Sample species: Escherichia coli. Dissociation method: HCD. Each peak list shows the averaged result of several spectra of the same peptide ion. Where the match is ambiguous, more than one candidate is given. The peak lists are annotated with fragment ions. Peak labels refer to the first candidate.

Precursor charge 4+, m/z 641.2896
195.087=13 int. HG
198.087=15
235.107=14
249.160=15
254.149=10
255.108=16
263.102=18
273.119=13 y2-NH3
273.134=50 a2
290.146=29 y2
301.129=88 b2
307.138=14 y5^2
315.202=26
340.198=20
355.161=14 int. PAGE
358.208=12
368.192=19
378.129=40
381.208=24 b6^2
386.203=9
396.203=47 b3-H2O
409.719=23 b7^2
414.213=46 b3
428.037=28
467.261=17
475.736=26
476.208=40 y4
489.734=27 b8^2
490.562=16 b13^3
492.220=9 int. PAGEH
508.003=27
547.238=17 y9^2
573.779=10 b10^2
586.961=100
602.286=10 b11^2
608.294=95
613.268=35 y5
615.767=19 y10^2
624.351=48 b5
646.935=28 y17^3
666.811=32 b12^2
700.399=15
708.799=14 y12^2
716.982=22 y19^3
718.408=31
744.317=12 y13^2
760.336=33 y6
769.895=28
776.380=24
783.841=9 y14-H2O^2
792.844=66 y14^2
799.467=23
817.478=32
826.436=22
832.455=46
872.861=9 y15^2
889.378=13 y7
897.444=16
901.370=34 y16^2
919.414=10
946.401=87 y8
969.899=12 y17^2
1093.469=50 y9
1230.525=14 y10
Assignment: HYIPLHGC(cam)PAGEHFGEFHGEDR
Conf.: secure
Modifications: carbamidomethylation on C8 | Molecular formula: C114H156N34O33S | Intensity explained: 58% | Protein: dTDP-4-amino-4,6-dideoxygalactose transaminase (wecE, P27833) | Protein positions: 320-341 | Protein's organism: Escherichia coli